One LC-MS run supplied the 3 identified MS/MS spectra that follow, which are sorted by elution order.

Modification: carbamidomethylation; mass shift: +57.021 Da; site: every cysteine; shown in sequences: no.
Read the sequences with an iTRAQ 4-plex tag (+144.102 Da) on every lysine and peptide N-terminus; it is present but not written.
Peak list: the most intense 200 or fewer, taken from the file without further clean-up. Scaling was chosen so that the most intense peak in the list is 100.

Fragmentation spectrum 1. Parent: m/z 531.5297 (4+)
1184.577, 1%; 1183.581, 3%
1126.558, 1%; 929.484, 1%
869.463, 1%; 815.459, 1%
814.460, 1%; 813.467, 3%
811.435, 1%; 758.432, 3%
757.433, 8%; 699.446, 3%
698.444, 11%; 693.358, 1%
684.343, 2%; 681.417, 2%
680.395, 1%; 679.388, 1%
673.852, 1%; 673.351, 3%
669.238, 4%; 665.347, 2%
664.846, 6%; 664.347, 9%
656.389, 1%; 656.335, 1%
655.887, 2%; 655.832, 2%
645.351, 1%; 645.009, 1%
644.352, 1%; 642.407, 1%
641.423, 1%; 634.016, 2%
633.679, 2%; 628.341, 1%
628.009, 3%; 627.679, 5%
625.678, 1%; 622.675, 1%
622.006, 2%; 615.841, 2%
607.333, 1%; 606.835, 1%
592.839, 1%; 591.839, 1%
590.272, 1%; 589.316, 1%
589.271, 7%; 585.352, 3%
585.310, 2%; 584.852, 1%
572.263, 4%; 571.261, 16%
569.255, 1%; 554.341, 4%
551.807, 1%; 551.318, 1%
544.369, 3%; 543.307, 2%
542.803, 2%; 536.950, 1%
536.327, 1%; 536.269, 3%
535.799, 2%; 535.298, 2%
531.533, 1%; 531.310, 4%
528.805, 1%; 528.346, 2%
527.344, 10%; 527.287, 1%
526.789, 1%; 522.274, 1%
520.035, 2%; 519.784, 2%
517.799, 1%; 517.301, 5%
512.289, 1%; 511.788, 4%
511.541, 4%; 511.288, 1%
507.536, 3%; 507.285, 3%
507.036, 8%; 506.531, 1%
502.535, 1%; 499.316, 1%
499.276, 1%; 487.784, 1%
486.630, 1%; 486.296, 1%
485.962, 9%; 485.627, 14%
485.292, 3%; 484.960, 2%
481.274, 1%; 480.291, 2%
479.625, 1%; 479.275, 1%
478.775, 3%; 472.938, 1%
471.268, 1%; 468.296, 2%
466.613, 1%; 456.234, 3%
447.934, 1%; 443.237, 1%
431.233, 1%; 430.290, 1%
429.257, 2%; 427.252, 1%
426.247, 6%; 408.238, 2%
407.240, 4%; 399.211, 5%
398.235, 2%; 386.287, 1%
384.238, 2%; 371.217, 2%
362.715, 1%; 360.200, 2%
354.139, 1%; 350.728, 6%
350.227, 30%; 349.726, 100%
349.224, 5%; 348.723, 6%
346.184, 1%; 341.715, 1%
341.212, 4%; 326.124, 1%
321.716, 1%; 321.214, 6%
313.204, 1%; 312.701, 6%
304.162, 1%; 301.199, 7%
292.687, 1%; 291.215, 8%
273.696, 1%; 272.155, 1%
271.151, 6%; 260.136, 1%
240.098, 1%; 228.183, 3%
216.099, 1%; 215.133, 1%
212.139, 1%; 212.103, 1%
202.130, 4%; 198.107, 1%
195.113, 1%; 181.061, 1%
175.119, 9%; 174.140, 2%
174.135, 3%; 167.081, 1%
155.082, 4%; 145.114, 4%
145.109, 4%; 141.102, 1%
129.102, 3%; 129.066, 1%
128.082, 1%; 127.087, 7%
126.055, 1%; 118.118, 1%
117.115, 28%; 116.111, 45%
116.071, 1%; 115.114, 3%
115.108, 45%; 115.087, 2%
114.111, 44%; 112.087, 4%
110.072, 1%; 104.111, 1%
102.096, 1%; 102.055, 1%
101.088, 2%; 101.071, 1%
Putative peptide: GS(ph)QGDIKQQNGPPRK isolated at M+1
Posterior probability: 90%
Molecular formula: C78[13C]9H149N27[15N]3O29P; Cleavages seen: 7 of 14; Precursor neutral mass: 2122.090 Da (M+1 peak); Stretches of unproven order: S2-Q3, G4-D5, I6-N10, P13-R14
Peak labels: y1 = 291.215 | y3 = 544.369 | y4 = 641.423 | y4++ = 321.214 | y5 = 698.444 | y5++ = 349.726 | y12++ = 813.467 | y12++++ = 407.240 | b1 = 202.130 | b5 = 669.238 | y2-NH3 = 430.290 | y3-NH3 = 527.344 | y4-NH3++ = 312.701 | y5-NH3 = 681.417 | y5-NH3++ = 341.212 | y6-NH3++ = 398.235 | b2-H3PO4 = 271.151 | b3-H3PO4 = 399.211 | b4-H3PO4 = 456.234 | b5-H3PO4 = 571.261 | b6-H3PO4 = 684.343 | b7-H3PO4++ = 478.775 | b8-H3PO4++ = 542.803 | b9-H3PO4++ = 606.835 | a1 = 174.135 | GP-CO internal = 127.087 | GP internal = 155.082 | PP internal = 195.113 | IK internal = 386.287 | GPPR internal = 408.238 | IKQQ internal = 642.407 | Imm-Q = 101.071 | Imm-R-NH3 = 112.087 | whole tag = 145.109 | reporter = 114.111 | reporter = 115.108 | reporter = 115.114 | reporter = 116.111 | reporter = 117.115 | reporter M+1 = 118.118 | b2-H3PO4 M+1 = 272.155 | y4-NH3++ M+1 = 313.204 | y4++ M+1 = 321.716 | y5-NH3++ M+1 = 341.715 | y5++ M+1 = 350.227 | y5++ M+2 = 350.728 | b7-H3PO4++ M+1 = 479.275 | y3-NH3 M+1 = 528.346 | b8-H3PO4++ M+1 = 543.307 | b5-H3PO4 M+1 = 572.263 | b9-H3PO4++ M+1 = 607.333 | y5 M+1 = 699.446

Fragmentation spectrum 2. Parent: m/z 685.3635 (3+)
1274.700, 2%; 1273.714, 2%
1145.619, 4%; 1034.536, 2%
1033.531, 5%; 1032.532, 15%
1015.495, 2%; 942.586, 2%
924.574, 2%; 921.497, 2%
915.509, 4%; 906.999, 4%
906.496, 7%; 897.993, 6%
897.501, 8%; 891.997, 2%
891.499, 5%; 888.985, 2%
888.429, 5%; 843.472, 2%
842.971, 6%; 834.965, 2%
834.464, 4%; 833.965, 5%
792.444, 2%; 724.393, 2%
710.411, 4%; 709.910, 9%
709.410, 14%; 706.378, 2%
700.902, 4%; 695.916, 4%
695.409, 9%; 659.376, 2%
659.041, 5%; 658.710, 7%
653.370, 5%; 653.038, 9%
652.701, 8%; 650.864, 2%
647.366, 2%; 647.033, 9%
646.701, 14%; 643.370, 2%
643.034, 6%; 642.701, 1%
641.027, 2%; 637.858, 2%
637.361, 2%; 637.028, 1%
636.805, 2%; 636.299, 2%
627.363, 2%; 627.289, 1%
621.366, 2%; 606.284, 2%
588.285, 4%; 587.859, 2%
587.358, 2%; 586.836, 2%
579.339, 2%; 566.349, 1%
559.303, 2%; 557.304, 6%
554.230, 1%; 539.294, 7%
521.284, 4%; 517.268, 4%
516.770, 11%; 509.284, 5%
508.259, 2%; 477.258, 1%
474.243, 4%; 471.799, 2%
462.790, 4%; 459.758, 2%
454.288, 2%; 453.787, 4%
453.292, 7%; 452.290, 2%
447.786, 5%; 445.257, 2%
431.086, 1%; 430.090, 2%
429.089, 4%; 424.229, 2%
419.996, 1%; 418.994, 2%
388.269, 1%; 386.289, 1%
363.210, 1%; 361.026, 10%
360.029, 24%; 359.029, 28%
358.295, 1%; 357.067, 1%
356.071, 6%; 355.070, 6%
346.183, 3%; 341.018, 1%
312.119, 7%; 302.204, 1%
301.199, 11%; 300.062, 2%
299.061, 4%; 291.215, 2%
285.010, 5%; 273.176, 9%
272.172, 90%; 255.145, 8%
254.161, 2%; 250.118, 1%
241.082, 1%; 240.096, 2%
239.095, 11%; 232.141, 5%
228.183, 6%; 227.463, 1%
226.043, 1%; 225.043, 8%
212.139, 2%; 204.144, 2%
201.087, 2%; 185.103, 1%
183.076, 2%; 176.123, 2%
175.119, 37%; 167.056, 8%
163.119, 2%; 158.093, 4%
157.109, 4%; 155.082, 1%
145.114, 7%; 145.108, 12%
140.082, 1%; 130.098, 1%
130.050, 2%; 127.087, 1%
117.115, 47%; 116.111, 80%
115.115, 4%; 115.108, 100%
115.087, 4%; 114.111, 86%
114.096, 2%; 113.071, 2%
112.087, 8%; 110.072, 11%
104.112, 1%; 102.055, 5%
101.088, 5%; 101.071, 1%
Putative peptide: SNQNGKDLKPST(ph)PR
Posterior probability: 85%
Next best: SNQNGKDLKPS(ph)TPR (confidence 15%)
Localization is not certain.
Molecular formula: C75[13C]9H145N25[15N]3O29P; Cleavages seen: 9 of 13; Precursor neutral mass: 2053.069 Da; Stretches of unproven order: G5-D7, P10-T12
Peak labels for the first candidate: y1 = 175.119 | y2 = 272.172 | b1 = 232.141 | b2 = 346.183 | b3 = 474.243 | b4 = 588.285 | b7 = 1032.532 | b7++ = 516.770 | b8 = 1145.619 | b9++ = 709.410 | y1-H2O = 157.109 | y1-NH3 = 158.093 | y2-H2O = 254.161 | y2-NH3 = 255.145 | y5-H3PO4 = 539.294 | y7-H3PO4 = 924.574 | y7-H3PO4++ = 462.790 | b7-NH3++ = 508.259 | b9-NH3++ = 700.902 | b11-H2O++ = 792.444 | b12-H3PO4++ = 842.971 | b13-H3PO4++ = 891.499 | a1 = 204.144 | prec-H3PO4+++ = 652.701 | LK-CO internal = 358.295 | LK internal = 386.289 | Imm-Q = 101.071 | Imm-R-NH3 = 112.087 | whole tag = 145.108 | reporter = 114.111 | reporter = 115.108 | reporter = 115.115 | reporter = 116.111 | reporter = 117.115 | y1 M+1 = 176.123 | y2 M+1 = 273.176 | b7++ M+1 = 517.268 | prec-H3PO4+++ M+1 = 653.038 | prec-H3PO4+++ M+2 = 653.370 | b9++ M+1 = 709.910 | b9++ M+2 = 710.411 | b12-H3PO4++ M+1 = 843.472 | b13-H3PO4++ M+1 = 891.997 | b7 M+1 = 1033.531 | b7 M+2 = 1034.536

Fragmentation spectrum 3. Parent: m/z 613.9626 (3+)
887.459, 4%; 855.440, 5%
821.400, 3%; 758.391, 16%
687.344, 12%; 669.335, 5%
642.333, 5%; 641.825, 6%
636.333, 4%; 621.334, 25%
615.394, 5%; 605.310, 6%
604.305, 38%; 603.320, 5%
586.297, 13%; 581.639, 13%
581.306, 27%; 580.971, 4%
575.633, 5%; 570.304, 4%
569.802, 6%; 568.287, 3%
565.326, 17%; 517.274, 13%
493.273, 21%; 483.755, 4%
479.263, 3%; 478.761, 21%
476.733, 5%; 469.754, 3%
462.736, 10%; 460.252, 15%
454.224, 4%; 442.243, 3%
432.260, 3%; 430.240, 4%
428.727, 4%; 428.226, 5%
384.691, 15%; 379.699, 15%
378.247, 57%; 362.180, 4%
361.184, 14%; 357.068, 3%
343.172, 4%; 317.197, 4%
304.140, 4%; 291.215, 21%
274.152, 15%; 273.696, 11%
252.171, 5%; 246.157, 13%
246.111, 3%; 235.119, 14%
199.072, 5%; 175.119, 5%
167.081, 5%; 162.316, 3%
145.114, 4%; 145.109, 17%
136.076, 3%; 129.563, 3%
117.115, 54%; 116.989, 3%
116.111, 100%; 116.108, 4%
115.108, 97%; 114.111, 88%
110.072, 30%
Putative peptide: ESVGSTLS(ph)PHQDSK
Posterior probability: 98%
Molecular formula: C68[13C]6H123N20[15N]2O30P; Cleavages seen: 11 of 13; Precursor neutral mass: 1838.866 Da; Stretches of unproven order: T6-S8
Peak labels: y1 = 291.215 | y2 = 378.247 | y3 = 493.273 | y4 = 621.334 | y5 = 758.391 | y5++ = 379.699 | y6 = 855.440 | y6++ = 428.226 | b1 = 274.152 | b2 = 361.184 | b3 = 460.252 | b4 = 517.274 | b5 = 604.305 | y4-H2O = 603.320 | y7-H3PO4++ = 462.736 | y9-H3PO4++ = 569.802 | y11-H3PO4++ = 641.825 | b2-H2O = 343.172 | b3-H2O = 442.243 | b5-H2O = 586.297 | b6-H2O = 687.344 | b8-H3PO4 = 887.459 | a1 = 246.157 | a3 = 432.260 | prec-H3PO4+++ = 581.306 | PH internal = 235.119 | GST internal = 246.111 | Imm-H = 110.072 | whole tag = 145.109 | reporter = 114.111 | reporter = 115.108 | reporter = 116.108 | reporter = 116.111 | reporter = 117.115 | y6++ M+1 = 428.727 | y9-H3PO4++ M+1 = 570.304 | prec-H3PO4+++ M+1 = 581.639 | b5 M+1 = 605.310

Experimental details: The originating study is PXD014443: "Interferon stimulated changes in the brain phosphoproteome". Taxon: Mus musculus. Urea/thiourea lysis, reduction/alkylation, trypsin digestion, 4-plex iTRAQ labelling, phosphopeptide enrichment into single, multi and non-phosphorylated pools, offline HILIC fractionation (10 fractions), DDA on Q Exactive Plus. Experimental condition: material: primary astrocytes; extract: singly phosphorylated peptides; fraction: 2. Digestion enzyme: trypsin.